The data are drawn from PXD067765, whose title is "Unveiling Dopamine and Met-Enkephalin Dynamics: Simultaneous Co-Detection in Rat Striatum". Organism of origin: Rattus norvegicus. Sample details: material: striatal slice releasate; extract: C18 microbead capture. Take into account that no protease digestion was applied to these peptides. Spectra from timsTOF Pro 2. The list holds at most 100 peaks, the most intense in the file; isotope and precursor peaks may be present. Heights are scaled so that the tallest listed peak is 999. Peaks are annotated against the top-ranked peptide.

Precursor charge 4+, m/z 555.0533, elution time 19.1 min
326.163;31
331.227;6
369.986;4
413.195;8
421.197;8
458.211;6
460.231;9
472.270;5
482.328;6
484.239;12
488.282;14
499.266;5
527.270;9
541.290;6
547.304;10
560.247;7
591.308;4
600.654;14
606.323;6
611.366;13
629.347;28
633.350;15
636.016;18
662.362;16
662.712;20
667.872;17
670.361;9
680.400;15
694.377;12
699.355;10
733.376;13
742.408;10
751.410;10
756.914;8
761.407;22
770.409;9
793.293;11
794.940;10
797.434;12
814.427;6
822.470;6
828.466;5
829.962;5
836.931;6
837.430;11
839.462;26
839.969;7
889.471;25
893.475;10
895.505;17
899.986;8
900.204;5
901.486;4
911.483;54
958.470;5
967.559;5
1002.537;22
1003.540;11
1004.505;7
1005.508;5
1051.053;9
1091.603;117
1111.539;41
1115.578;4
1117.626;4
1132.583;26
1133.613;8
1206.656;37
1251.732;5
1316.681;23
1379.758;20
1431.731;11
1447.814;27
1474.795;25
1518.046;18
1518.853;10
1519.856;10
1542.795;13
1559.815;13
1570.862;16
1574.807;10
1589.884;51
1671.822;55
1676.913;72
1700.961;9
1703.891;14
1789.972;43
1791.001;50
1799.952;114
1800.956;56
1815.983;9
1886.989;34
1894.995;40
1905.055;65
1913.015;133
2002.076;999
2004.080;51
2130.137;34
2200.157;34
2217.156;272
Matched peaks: 331.227 y3 +KLA, 751.410 y6 +QYE, 1091.603 y9 +IRA, 1206.656 y10 +D, 667.872 y11^2 +K, 1447.814 y12 +L, 1518.853 y13 +A, 1589.884 y14 +A, 1676.913 y15 +S, 1789.972 y16 +L, 895.505 y16^2, 1905.055 y17 +D, 2002.076 y18 +P, 2130.137 y19 +K, 541.290 b5, 699.355 b7 +SA, 770.409 b8 +A, 1886.989 b17, 606.323 y5-NH3, 733.376 y6-H2O, 829.962 y15-H2O^2, 742.408 a8, 326.163 int PDL, 413.195 int PDLS, 484.239 int PDLSA, 1519.856 y13 M+1, 1791.001 y16 M+1
Plausible peptides: {"SKPDLSAALKDIRAQYEKLA": "99%"}
Modifications: none
Molecular formula: C98H165N27O31
Monoisotopic mass: 2216.2165 Da
Precursor error: -14.6 ppm
Backbone bonds with an ion: 13 of 19
Measured neutral mass: 2216.184 Da
Order taken from the database: I12-A14, Q15-E17, K18-A20